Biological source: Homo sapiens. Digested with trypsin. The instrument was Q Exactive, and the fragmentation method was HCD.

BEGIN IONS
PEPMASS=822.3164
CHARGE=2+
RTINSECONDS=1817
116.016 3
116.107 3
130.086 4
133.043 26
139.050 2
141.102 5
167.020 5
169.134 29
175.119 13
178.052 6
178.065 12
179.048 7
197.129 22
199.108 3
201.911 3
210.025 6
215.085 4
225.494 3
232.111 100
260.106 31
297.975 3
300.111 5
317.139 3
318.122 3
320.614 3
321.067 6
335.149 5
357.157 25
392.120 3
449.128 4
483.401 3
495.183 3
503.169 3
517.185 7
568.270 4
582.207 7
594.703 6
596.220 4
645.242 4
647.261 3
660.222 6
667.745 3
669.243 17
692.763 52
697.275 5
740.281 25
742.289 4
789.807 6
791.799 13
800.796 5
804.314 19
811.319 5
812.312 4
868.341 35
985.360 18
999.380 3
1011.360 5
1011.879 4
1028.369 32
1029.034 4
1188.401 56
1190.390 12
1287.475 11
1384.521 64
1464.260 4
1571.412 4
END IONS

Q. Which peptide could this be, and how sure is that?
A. C(cam)VPVC(cam)C(cam)GAASSC(cam)C(cam)R (confidence 99%)

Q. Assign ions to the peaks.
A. 133.043 is a1, 169.134 is int VP-CO, 175.119 is y1, 197.129 is int VP, 232.111 is a2, 260.106 is b2, 317.139 is y2-H2O, 318.122 is y2-NH3, 321.067 is int C(cam)C(cam), 335.149 is y2, 357.157 is b3, 449.128 is int C(cam)C(cam)GA, 495.183 is y3, 517.185 is int PVC(cam)C(cam), 582.207 is y4, 594.703 is y10++, 669.243 is y5, 692.763 is y12++, 740.281 is y6, 811.319 is y7, 868.341 is y8, 1028.369 is y9, 1188.401 is y10, 1287.475 is y11, 1384.521 is y12